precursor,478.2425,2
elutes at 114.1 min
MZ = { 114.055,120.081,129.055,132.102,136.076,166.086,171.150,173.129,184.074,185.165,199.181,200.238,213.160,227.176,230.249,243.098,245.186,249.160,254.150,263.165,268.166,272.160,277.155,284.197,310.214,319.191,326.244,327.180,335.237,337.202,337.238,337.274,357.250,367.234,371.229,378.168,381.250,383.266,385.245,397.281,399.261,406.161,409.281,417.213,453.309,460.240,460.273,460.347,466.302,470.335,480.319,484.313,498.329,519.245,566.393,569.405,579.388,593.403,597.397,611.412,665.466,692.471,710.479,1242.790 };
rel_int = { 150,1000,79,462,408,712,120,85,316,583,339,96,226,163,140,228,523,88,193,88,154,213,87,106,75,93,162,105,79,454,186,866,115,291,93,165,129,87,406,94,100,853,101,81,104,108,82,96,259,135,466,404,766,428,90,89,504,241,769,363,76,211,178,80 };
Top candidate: [Acetyl]-AEYLASIF
Estimated probability: 0.50
Other possibilities: [Acetyl]-AEYLASLF (0.50)
What each peak is for the leading candidate:
ion	m/z
y1+	166.086
b1+	114.055
b2+	243.098
b3+	406.161
b4+	519.245
a3+	378.168
int. LAS-H2O	254.150
int. LAS	272.160
int. LASI	385.245
Imm-F	120.081
Imm-Y	136.076

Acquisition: Sample source (organism): Homo sapiens. Undigested sample; no protease applied. These spectra were measured on Orbitrap Ascend.